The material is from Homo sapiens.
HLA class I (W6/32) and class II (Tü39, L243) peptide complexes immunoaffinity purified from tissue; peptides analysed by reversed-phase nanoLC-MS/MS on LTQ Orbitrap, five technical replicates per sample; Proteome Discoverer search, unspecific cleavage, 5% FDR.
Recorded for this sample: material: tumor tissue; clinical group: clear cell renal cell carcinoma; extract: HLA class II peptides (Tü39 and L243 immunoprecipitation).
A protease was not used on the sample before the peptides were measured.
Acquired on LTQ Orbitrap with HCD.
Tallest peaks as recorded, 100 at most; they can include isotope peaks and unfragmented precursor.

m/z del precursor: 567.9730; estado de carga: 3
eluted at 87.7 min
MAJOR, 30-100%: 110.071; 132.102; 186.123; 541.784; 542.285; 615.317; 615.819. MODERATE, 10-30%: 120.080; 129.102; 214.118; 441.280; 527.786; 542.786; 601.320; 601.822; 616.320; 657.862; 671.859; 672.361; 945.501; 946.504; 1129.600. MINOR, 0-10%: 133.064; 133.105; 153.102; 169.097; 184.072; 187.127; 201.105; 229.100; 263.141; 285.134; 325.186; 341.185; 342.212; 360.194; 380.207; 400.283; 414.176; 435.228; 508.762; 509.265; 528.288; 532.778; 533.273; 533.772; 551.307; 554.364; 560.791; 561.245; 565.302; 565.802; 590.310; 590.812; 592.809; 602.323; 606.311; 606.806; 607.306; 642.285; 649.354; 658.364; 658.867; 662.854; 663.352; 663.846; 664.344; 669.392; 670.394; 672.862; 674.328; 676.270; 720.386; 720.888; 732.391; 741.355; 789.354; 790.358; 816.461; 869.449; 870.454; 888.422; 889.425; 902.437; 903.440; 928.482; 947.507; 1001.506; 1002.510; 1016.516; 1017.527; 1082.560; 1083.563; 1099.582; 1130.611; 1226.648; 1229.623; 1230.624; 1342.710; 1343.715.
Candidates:
  NVKVLDFEHFLPML, 0.99
Molecular formula: C81H124N18O20S
Precursor mass error: +0.7 ppm
Explained intensity: 72%
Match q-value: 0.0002
Protein match: Myosin light polypeptide 6 (MYL6, P60660)
Position in protein: 61-74
Species: Homo sapiens
Explained peaks: Imm-H (110.071), Imm-F (120.080), y1 (132.102), y1 iso1 (133.105), a2 (186.123), a2 iso1 (187.127), int. PM-CO (201.105), b2 (214.118), int. PM (229.100), y2 (263.141), int. HF (285.134), b3-NH3 (325.186), b3 (342.212), y3 (360.194), int. FEH (414.176), b4 (441.280), b9-H2O^2+ (532.778), b9-NH3^2+ (533.273), b9-NH3^2+ iso1 (533.772), b9^2+ (541.784), b9^2+ iso1 (542.285), b9^2+ iso2 (542.786), b5 (554.364), int. FEHF (561.245), b10-H2O^2+ (606.311), b10-NH3^2+ (606.806), b10-NH3^2+ iso1 (607.306), b10^2+ (615.317), b10^2+ iso1 (615.819), b10^2+ iso2 (616.320), b11-H2O^2+ (662.854), b11-NH3^2+ (663.352), b6 (669.392), b6 iso1 (670.394), b11^2+ (671.859), b11^2+ iso1 (672.361), b11^2+ iso2 (672.862), b12^2+ (720.386), b12^2+ iso1 (720.888), b7 (816.461), b8-NH3 (928.482), b8 (945.501), b8 iso1 (946.504), b8 iso2 (947.507), b9 (1082.560), b9 iso1 (1083.563), b10 (1229.623), b10 iso1 (1230.624), b11 (1342.710), b11 iso1 (1343.715)